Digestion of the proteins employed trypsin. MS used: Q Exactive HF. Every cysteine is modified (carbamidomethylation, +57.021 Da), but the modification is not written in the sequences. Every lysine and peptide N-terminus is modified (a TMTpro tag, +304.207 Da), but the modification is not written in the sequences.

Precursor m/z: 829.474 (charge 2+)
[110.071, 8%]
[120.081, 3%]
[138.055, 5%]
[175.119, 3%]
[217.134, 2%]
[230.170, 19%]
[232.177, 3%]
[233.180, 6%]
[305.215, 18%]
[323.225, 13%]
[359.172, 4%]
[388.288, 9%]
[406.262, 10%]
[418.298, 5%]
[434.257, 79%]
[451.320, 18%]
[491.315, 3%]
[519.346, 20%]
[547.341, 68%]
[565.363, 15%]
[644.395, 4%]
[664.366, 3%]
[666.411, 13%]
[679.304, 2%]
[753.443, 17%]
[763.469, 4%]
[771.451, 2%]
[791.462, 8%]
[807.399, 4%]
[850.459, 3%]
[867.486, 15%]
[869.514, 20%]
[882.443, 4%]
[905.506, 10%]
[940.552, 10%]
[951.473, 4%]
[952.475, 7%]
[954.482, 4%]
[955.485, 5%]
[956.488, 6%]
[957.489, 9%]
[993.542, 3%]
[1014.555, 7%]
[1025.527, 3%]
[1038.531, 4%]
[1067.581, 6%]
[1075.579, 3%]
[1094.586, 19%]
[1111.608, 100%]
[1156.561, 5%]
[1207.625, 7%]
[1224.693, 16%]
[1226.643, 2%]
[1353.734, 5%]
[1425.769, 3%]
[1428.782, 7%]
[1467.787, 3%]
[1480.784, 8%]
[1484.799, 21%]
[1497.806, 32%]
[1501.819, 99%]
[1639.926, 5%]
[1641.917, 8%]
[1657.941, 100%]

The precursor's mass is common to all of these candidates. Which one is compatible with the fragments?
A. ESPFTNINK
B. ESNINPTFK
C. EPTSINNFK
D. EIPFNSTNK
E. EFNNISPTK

D

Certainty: near certain, 99%
Explained peaks: [(1657.941, "parent"), (1111.608, "y7"), (434.257, "b1"), (547.341, "b2"), (519.346, "a2"), (1094.586, "y7-NH3"), (305.215, "whole tag"), (451.320, "y1"), (753.443, "y4"), (1224.693, "y8"), (867.486, "y5"), (565.363, "y2"), (666.411, "y3"), (905.506, "b5"), (406.262, "a1"), (791.462, "b4"), (1207.625, "b8"), (1014.555, "y6"), (763.469, "a4"), (359.172, "internal-PFN"), (644.395, "b3"), (1075.579, "b7-H2O"), (120.081, "imm F"), (850.459, "y5-NH3")]